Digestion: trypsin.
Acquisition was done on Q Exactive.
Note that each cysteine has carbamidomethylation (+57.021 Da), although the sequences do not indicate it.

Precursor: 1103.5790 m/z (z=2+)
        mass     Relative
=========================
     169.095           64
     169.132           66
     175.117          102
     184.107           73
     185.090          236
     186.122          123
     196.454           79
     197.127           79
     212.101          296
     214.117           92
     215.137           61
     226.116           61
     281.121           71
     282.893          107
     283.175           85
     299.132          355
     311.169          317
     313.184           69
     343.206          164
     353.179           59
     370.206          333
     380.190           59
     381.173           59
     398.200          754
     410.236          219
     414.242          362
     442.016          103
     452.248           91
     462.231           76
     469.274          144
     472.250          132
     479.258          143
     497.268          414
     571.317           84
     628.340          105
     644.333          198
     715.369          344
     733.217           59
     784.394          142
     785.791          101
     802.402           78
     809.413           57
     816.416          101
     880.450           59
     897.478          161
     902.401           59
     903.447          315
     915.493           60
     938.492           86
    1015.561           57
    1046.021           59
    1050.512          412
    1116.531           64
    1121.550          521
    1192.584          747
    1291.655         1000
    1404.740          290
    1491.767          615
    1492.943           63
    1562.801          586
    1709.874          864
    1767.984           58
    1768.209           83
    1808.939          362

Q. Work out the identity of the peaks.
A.
mz,ion
169.095,internal-AP
175.117,y1
184.107,internal-PN-CO
185.090,b2
186.122,internal-NV-CO
212.101,internal-PN
214.117,internal-NV
281.121,b3-H2O
299.132,b3
311.169,internal-PNV
313.184,internal-NVV
343.206,y3
370.206,a4
380.190,b4-H2O
381.173,b4-NH3
398.200,b4
410.236,internal-PNVV
414.242,y4
469.274,a5
479.258,b5-H2O
497.268,b5
628.340,internal-PNVVFA
644.333,b6
715.369,b7
784.394,b8-H2O
802.402,b8
816.416,y8
897.478,b9-H2O
903.447,y9
915.493,b9
1050.512,y10
1121.550,y11
1192.584,y12
1291.655,y13
1404.740,y14
1491.767,b15
1562.801,b16
1709.874,y17
1808.939,y18

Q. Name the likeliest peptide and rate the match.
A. SPNVVFASIVAAFSTATEAPAR
Match confidence: 0.99
Lower-ranked matches: none found

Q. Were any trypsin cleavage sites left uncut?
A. The peptide contains none.

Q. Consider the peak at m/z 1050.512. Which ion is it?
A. The m/z 1050.512 peak is y10, meaning the last 10 residues (FSTATEAPAR), charge 1+.

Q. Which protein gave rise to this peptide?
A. Adenylate kinase 2, mitochondrial (AK2, A0A671XBJ9), residues 217 to 238.

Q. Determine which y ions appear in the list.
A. y1, y3, y4, y8, y9, y10, y11, y12, y13, y14, y17 and y18.